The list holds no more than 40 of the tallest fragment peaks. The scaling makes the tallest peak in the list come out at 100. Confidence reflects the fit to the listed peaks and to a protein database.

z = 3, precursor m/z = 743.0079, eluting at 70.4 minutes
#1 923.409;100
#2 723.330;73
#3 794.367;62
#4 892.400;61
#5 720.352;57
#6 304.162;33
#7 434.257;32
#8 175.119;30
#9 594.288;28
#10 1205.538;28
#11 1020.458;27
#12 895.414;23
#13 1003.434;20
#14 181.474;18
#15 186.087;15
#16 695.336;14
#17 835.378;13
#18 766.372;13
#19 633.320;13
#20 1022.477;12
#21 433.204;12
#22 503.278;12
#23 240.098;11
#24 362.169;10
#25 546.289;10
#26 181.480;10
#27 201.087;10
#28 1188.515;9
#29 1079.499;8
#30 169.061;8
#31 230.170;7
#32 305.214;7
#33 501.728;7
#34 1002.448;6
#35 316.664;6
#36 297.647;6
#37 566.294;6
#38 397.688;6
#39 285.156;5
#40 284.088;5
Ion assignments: 175.119 [y1], 304.162 [y2], 433.204 [y3], 546.289 [y4], 633.320 [y5], 720.352 [y6], 835.378 [y7], 892.400 [y8], 1020.458 [y9], 1205.538 [y11], 434.257 [b1], 594.288 [b2], 723.330 [b3], 794.367 [b4], 923.409 [b5], 1022.477 [b6], 1079.499 [b7], 1002.448 [y9-H2O], 1003.434 [y9-NH3], 501.728 [y9-H2O(2+)], 1188.515 [y11-NH3], 566.294 [a2], 695.336 [a3], 766.372 [a4], 895.414 [a5], 186.087 [internal GQ], 201.087 [internal EA], 285.156 [internal VGQ], 305.214 [intact tag]
Best candidate: (tmtpro)-EC(cam)EAEVGQQGDSSLEER (prob. 99%)
Mods: a TMTpro tag on the N-terminus and carbamidomethylation on C2
Elemental formula: C82[13C]7H144N24[15N]2O38S
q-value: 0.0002
Protein: Dendrin (Ddn, Q80TS7)

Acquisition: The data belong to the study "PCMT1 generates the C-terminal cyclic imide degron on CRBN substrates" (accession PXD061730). Organisms in this study: Homo sapiens and Mus musculus. Sample details: run type: fraction series; material: hippocampus; tmt channels: wild type and Crbn knockout mice (4 each); fraction: 10. Digestion protease: trypsin. Instrument: Orbitrap Eclipse (fragmentation by HCD).